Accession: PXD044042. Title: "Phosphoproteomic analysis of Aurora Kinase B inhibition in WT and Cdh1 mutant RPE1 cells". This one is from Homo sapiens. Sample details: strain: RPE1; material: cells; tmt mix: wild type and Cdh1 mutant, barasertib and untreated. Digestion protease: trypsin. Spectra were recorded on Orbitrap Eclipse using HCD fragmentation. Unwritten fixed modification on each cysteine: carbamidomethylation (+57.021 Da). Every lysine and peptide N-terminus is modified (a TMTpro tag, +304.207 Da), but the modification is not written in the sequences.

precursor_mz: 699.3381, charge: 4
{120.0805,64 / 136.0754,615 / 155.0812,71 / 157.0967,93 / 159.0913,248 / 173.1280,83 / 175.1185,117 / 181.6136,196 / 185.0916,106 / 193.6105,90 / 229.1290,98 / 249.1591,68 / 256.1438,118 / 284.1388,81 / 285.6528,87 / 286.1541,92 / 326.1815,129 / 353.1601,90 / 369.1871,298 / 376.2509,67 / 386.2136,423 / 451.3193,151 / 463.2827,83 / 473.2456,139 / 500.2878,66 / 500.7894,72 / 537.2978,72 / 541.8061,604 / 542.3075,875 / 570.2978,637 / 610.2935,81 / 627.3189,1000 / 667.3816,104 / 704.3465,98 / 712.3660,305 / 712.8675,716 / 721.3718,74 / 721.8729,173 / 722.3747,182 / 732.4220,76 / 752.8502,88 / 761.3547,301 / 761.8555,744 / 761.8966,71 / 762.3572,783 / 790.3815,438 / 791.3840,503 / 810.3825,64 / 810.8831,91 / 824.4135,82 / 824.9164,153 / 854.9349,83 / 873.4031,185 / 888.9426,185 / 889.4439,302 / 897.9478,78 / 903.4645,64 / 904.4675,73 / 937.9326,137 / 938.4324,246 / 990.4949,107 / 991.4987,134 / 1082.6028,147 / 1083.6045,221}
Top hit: ASPRPWT[Phospho]PEDPWSLYGPSPGGR (confidence 0.98)
Modified residues: phosphorylation on T7; Formula: C118[13C]7H182N31[15N]2O38P; Calculated monoisotopic mass: 2793.3237 Da; Intensity explained: 47%; Bonds covered: 12 of 21; From protein: Nuclear factor of activated T-cells, cytoplasmic 4 (NFATC4, Q14934); Position in protein: 220-241; Organism: Homo sapiens; Order taken from the database: P3-W6, T7-D10, P11-W12, P19-G21
Annotation:
m/z 136.0754: immonium Y
m/z 155.0812: internal GP
m/z 157.0967: internal SP-CO
m/z 159.0913: immonium W
m/z 175.1185: y1
m/z 185.0916: internal SP
m/z 193.6105: y4^2+
m/z 256.1438: internal PW-CO
m/z 284.1388: internal PW
m/z 285.6528: y6^2+
m/z 369.1871: y4-NH3
m/z 376.2509: b1
m/z 386.2136: y4
m/z 463.2827: b2
m/z 473.2456: y5
m/z 500.2878: b6^2+
m/z 500.7894: b6^2+ iso1
m/z 541.8061: b7-H3PO4^2+
m/z 570.2978: y6
m/z 610.2935: y7-NH3
m/z 627.3189: y7
m/z 712.3660: b10-H3PO4^2+
m/z 761.3547: b10^2+
m/z 790.3815: y8
m/z 903.4645: y9
m/z 904.4675: y9 iso1
m/z 990.4949: y10
m/z 1082.6028: b7-H3PO4